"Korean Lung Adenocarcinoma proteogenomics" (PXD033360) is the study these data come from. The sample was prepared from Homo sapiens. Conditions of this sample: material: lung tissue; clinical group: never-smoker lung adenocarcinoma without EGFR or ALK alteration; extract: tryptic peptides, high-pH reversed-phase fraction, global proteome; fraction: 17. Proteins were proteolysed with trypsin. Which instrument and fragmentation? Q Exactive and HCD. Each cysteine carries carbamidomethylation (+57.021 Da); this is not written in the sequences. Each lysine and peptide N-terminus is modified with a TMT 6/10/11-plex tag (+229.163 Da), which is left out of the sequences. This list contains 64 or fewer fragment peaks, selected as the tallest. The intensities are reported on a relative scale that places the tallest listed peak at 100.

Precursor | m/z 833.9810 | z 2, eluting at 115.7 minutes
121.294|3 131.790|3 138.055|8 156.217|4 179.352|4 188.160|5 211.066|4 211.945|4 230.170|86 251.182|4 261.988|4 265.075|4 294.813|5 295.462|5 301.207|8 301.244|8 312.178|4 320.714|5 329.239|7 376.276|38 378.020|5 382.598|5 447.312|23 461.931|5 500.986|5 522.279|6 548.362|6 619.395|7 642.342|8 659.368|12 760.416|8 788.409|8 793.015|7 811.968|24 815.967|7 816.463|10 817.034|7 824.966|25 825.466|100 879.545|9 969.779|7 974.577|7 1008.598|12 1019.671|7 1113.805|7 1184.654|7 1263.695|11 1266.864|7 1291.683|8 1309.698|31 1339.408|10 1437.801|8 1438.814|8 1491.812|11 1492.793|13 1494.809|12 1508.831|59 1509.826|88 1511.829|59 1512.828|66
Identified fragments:
825.466 precursor-NH3++
230.170 whole tag
376.276 y1+
824.966 precursor-H2O++
447.312 y2+
659.368 b4+
1008.598 y7+
1263.695 a10+
879.545 y6+
301.207 b1+
788.409 b5+
642.342 b4-NH3+
1291.683 b10+
760.416 a5+
619.395 y4+
548.362 y3+
Rank 1: ASRDEIFATAK (prob. 99%)
PTMs: only the fixed ones | Formula: C68[13C]8H125N17[15N]2O22 | Precursor mass error: +1.1 ppm | Protein: Myosin-11 (MYH11, P35749) | Protein positions: 1666-1676 | Species: Homo sapiens | Residues the ladder does not order: S2-D4, I6-F7